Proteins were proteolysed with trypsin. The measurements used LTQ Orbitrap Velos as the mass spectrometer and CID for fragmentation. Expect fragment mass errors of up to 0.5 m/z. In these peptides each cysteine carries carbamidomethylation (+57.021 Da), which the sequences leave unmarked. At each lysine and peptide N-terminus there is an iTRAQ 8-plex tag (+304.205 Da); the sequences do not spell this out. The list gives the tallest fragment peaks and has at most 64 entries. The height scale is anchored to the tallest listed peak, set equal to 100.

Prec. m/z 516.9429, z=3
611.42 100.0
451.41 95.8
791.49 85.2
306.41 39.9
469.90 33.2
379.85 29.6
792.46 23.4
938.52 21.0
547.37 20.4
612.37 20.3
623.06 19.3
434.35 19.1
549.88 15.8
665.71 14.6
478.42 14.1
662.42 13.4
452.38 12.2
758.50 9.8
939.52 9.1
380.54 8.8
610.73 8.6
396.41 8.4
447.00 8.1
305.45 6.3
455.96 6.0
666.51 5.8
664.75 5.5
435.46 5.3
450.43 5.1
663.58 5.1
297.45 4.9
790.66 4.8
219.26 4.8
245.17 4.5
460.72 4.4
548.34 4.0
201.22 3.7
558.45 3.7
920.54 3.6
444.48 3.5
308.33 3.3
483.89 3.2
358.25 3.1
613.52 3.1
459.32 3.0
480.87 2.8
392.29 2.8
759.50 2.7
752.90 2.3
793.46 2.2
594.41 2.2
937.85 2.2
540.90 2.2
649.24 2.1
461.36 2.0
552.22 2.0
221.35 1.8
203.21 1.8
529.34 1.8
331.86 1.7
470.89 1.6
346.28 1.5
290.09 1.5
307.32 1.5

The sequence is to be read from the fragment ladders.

The precursor appears at m/z 516.9429 with charge 3+; its neutral mass is 1547.807 Da.

y series read C-terminus first; origin at water plus a proton (19.018):
y1 451.41: +432.39 = K(+304.21)
y2 611.42: +160.01 = C(+57.02)
y3 758.50: +147.08 = F
Step from the last y ion to MH+: 790.31 = a gap that this step does not resolve

Start at 1.007 (a proton) and follow the b series from the N-terminus:
b1 434.35: +433.34 = E with the terminal +304.21
b2 547.37: +113.02 = L/I
b3 662.42: +115.05 = D
b4 791.49: +129.07 = E
b5 938.52: +147.03 = F
From the end of the b ladder to the whole peptide (MH+, less water): 592.28 = perhaps C(+57.02) + K(+304.21) (order unknown)

So the match is EIDEFCK, and its mass works out to 1547.812 Da. The masses do not tell L from I, so that choice is not read from the ladders.

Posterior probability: 0.99
Peak annotations: 451.41: y1 +K; 611.42: y2 +C; 306.41: y2++; 758.50: y3 +F; 379.85: y3++; 444.48: y4++ +E; 558.45: y6++ +ID; 434.35: b1 +E; 547.37: b2 +I; 662.42: b3 +D; 791.49: b4 +E; 396.41: b4++; 938.52: b5 +F; 469.90: b5++; 594.41: y2-NH3; 920.54: b5-H2O; 435.46: b1 iso1; 452.38: y1 iso1; 548.34: b2 iso1; 612.37: y2 iso1; 663.58: b3 iso1; 759.50: y3 iso1; 792.46: b4 iso1; 939.52: b5 iso1